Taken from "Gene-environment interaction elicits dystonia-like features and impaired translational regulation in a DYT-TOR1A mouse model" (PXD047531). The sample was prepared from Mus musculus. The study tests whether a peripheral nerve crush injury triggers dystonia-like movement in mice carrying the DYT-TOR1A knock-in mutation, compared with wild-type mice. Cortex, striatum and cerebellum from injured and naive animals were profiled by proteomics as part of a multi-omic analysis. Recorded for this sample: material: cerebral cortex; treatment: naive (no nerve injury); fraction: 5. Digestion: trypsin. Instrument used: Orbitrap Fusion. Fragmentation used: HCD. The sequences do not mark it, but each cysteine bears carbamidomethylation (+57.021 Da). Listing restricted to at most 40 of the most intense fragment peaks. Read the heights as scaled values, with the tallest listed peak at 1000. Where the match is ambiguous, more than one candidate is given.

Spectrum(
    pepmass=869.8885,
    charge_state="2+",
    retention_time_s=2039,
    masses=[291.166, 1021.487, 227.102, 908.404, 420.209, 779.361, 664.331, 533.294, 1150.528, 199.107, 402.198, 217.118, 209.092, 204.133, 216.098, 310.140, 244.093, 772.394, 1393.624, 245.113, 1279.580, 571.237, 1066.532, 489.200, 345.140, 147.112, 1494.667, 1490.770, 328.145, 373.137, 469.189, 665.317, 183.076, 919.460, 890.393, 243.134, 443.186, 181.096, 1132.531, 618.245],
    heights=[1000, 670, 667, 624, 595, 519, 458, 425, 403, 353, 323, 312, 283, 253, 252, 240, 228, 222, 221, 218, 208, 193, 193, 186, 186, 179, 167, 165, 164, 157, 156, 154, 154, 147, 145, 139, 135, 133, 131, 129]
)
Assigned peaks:
mz,ion
147.11,y(1)
204.13,y(2)
216.10,internal-TN
217.12,a(2)
227.10,b(2)-H2O
243.13,internal-EL
244.09,internal-NE
245.11,b(2)
291.17,y(3)
345.14,internal-TNE
373.14,internal-NEE
402.20,y(4)-H2O
420.21,y(4)
489.20,internal-LEDM
533.29,y(5)
571.24,b(5)-H2O
664.33,y(6)
779.36,y(7)
890.39,y(8)-H2O
908.40,y(8)
1021.49,y(9)
1132.53,y(10)-H2O
1150.53,y(10)
1279.58,y(11)
1393.62,y(12)
1494.67,y(13)
Potential peptides: {"(+42.01)-TTTNEELEDMLESGK": 0.70}